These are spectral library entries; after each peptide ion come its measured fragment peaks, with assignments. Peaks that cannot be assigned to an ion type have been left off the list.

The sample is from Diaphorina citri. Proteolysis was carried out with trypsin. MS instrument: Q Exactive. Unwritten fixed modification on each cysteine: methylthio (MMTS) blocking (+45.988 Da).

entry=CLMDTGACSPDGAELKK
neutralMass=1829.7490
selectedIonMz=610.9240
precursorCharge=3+
129.1020  29 y1-H2O
130.0860  8 y1-NH3
147.1125  16 y1
230.1135  12 int. TGA
235.0903  100 a2
244.0939  9 int. DGA
263.0841  9 b2
275.2068  10 y2
345.1410  13 int. DTGA
388.2914  7 y3
429.2417  13 y8^2+
470.1889  7 int. PDGAE
500.3071  6 y4-NH3
517.3336  10 y4
645.3948  16 y6
760.4249  10 y7
784.8372  9 y15^2+
857.4717  42 y8
944.5124  17 y9
1093.4943  20 y10
Confidence: very high

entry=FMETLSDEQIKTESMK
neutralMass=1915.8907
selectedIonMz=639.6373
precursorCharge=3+
147.1127  20 y1
187.1438  23 int. TL-CO
201.1234  5 int. LS
203.0668  4 int. SD
203.1027  6 int. ET-CO
213.0873  14 int. ET-H2O
215.1392  11 int. TL
231.0974  11 int. ET
233.0947  7 int. ME-CO
245.0774  5 int. DE
251.1210  100 a2
258.1091  5 int. EQ
261.0903  9 int. ME
278.1524  9 y2
279.1158  19 b2
332.1075  5 int. SDE
344.1267  4 int. MET-H2O
362.1382  6 int. MET
365.1832  14 y3
494.2296  8 y4
577.2654  5 y5-H2O
595.2763  18 y5
604.7944  4 y10^2+
648.3132  25 y11^2+
704.8588  16 y12^2+
705.3556  17 y6-H2O
723.3688  25 y6
746.8543  4 y13-NH3^2+
755.3799  15 y13^2+
755.8752  19 y13^2+ iso1
810.8913  19 y14-H2O^2+
819.8992  10 y14^2+
836.4475  13 y7
885.4299  4 y15^2+
964.5129  6 y8
1093.5532  7 y9
1208.5896  8 y10
1209.5836  10 y10 iso1
1295.6068  23 y11
Confidence: very high

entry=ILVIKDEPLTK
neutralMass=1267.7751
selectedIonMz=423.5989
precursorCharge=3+
116.0706  26 y2-NH3^2+
129.1022  100 y1-H2O
130.0860  18 y1-NH3
147.1130  21 y1
185.1649  61 int. LV-CO
199.1804  47 a2
213.1603  23 int. LV
227.1746  19 b2
242.1864  10 int. IK
248.1608  16 y2
415.7358  29 y7^2+
458.2969  28 y4
521.8109  12 y9^2+
578.3540  15 y10^2+
702.3662  26 y6
830.4566  34 y7
943.5372  19 y8
Confidence: very high

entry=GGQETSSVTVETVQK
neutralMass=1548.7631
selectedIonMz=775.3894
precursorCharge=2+
115.0503  40 b2
129.1017  21 y1-H2O
147.1124  18 y1
173.1272  7 int. VT-CO
186.0873  13 int. GQ
201.1228  15 int. VT
228.1349  8 int. VQ
243.1085  76 b3
257.1596  20 y2-H2O
258.1072  40 int. QE
258.1442  35 y2-NH3
275.1709  48 y2
329.1844  9 int. TVQ
341.1448  14 int. QET-H2O
344.1568  22 a4
355.1245  9 b4-NH3
359.1565  10 int. QET
372.1509  24 b4
374.2408  24 y3
456.1764  11 b5-NH3
473.1983  22 b5
475.2883  57 y4
542.2198  18 b6-H2O
586.3196  15 y5-H2O
604.3266  62 y5
703.4001  30 y6
728.3244  9 b8-H2O
804.4416  100 y7
903.5163  52 y8
990.5470  47 y9
1077.5767  77 y10
1178.6171  68 y11
1290.6544  15 y12-NH3
1307.6692  26 y12
Confidence: very high

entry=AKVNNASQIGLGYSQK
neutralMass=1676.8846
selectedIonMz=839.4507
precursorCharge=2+
129.1021  100 y1-H2O
130.0859  10 y1-NH3
136.0751  9 immonium Y
147.1129  14 y1
200.1387  50 b2
257.1599  10 y2-H2O
258.1459  11 y2-NH3
275.1704  19 y2
281.1968  23 b3-H2O
299.2065  26 b3
362.2034  39 y3
399.2011  11 int. VNNA
525.2679  21 y4
582.2886  52 y5
598.3248  14 b6
752.3899  72 y7
803.9267  18 y15^2+
813.4249  13 b8
830.9413  28 precursor-NH3^2+
865.4803  39 y8
1080.5693  47 y10
1151.6104  33 y11
1265.6432  22 y12
1379.6957  58 y13
1478.7554  39 y14
Confidence: very high